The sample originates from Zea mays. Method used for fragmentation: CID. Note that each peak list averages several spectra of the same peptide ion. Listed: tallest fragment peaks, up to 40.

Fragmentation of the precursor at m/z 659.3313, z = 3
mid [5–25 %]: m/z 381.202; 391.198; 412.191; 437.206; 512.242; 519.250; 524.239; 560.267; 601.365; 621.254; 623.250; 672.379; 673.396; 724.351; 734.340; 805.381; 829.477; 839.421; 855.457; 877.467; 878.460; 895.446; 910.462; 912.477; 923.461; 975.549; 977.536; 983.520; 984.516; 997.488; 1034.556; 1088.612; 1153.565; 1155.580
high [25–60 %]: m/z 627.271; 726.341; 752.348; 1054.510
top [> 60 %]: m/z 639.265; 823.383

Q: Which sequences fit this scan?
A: HALDSDIAVGSALVDMYAK
Assignment confidence: 0.99

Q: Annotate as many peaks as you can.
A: 412.191 -> b8^2+ | 437.206 -> b4 | 512.242 -> y4 | 519.250 -> y10-17^2+ | 524.239 -> b5 | 560.267 -> b12-18^2+ | 621.254 -> b6-18 | 627.271 -> y5 | 639.265 -> b6 | 724.351 -> a7 | 726.341 -> y6 | 734.340 -> b7-18 | 752.348 -> b7 | 805.381 -> b8-18 | 823.383 -> b8 | 839.421 -> y7 | 910.462 -> y8 | 997.488 -> y9 | 1054.510 -> y10 | 1153.565 -> y11

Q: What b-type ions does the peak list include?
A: b4, b5, b6, b7 and b8.

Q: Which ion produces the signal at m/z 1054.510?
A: The peak at m/z 1054.510 is assigned to y10, which represents the last 10 residues (GSALVDMYAK), charge 1+.

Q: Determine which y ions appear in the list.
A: y4, y5, y6, y7, y8, y9, y10 and y11.